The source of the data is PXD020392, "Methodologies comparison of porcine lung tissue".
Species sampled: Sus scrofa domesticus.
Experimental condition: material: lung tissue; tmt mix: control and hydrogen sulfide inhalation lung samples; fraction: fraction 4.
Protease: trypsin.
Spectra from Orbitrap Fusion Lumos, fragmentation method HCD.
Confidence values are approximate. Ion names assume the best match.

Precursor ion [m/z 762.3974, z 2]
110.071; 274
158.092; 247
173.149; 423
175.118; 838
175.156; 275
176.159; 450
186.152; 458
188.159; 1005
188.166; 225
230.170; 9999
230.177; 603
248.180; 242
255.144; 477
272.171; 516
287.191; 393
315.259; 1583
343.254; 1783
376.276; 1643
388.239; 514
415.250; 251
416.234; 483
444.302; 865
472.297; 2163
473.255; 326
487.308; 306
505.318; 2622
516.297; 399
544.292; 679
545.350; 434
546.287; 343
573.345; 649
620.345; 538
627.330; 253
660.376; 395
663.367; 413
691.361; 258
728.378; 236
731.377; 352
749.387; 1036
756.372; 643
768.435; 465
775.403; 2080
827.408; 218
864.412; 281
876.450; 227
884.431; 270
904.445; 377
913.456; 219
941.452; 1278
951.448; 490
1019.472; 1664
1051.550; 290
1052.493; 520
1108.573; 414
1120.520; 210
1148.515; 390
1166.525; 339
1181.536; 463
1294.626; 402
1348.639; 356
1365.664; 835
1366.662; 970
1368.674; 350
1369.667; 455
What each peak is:
mz,ion
376.276,y1 +K(+229.16)
505.318,y2 +E
620.345,y3 +D
749.387,y4 +E
864.412,y5 +D
951.448,y6 +S
1052.493,y7 +T
1181.536,y8 +E
343.254,b1 +(+229.16)-L
472.297,b2 +E
573.345,b3 +T
660.376,b4 +S
775.403,b5 +D
904.445,b6 +E
1019.472,b7 +D
1148.515,b8 +E
487.308,y2-H2O
731.377,y4-H2O
315.259,a1
444.302,a2
545.350,a3
876.450,a6
1120.520,a8
230.170,cleaved tag
First choice: (+229.16)-LETSDEDEK(+229.16)
Conf.: 0.99
PTMs: a TMT 6/10/11-plex tag on the N-terminus and a TMT 6/10/11-plex tag on K9
Error: +2.2 ppm
Cleavages seen: 8 of 8
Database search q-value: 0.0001
Order not shown by the fragments: none